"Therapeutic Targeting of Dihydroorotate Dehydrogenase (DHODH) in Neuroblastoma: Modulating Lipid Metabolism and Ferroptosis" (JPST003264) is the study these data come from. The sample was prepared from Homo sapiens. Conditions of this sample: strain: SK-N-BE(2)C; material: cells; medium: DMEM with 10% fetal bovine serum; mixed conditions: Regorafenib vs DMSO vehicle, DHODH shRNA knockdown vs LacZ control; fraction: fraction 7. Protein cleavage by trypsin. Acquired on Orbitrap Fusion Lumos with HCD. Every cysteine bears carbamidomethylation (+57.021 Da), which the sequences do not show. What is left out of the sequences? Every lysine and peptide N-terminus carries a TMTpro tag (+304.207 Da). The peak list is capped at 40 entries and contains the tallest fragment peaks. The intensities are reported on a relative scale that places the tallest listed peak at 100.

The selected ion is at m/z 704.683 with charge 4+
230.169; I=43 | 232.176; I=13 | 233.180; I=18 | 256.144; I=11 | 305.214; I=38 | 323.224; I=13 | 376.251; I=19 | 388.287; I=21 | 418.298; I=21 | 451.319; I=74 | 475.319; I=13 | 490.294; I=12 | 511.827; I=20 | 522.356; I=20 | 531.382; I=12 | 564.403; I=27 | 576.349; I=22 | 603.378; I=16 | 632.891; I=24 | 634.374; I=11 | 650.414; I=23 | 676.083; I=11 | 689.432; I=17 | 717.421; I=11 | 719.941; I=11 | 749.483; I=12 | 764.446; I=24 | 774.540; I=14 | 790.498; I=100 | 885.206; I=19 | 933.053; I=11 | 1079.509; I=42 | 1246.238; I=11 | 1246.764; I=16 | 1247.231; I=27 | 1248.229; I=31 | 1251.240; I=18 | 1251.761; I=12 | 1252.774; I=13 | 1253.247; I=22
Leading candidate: AVKDELLSEKPEIK
Conf.: 99%
PTMs: only the fixed ones
Molecular formula: C103[13C]28H223N21[15N]8O36
Calculated monoisotopic mass: 2814.7213 Da
Intensity explained: 44%
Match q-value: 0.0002
Protein: Nuclear factor 1 B-type (NFIB, O00712)
Taxon: Homo sapiens
Stretches of unproven order: K3-D4, S8-K10, P11-E12
Annotation: y1 at 451.32, y2 at 564.40, y4 at 790.50, y7++ at 719.94, b1 at 376.25, b2 at 475.32, b4++ at 511.83, b5++ at 576.35, b6++ at 632.89, b7++ at 689.43, b10+++ at 676.08, b6-H2O at 1246.76, intact tag at 305.21